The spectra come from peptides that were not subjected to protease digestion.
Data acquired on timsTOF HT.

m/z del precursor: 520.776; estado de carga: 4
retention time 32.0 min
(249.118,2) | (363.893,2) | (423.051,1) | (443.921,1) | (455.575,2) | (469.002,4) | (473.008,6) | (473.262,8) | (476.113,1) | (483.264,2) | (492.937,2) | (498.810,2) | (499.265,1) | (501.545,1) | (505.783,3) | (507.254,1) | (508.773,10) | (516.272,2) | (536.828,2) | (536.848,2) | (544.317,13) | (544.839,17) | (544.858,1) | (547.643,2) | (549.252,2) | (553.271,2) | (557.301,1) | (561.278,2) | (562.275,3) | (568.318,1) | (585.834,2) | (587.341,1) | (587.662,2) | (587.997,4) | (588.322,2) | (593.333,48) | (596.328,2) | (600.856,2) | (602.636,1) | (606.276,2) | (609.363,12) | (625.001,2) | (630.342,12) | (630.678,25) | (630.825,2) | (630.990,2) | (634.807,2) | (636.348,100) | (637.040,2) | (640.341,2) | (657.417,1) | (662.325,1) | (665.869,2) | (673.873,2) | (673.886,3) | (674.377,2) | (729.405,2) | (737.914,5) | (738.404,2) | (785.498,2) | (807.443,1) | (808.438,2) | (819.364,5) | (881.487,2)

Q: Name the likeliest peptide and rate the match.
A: (ac)-MEFRQEEFRKLAGRALG
Certainty: high, 99%

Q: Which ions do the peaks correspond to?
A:
precursor-H2O^4	516.27
y6	544.32
y10^2	544.84
internal-EFRQ	561.28
y15^3	593.33
y11-NH3^2	600.86
b4	606.28
y11^2	609.36
y16^3	636.35
y12^2	673.89
y13-NH3^2	729.41
y13^2	737.91
y8	785.50
y14-NH3^2	807.44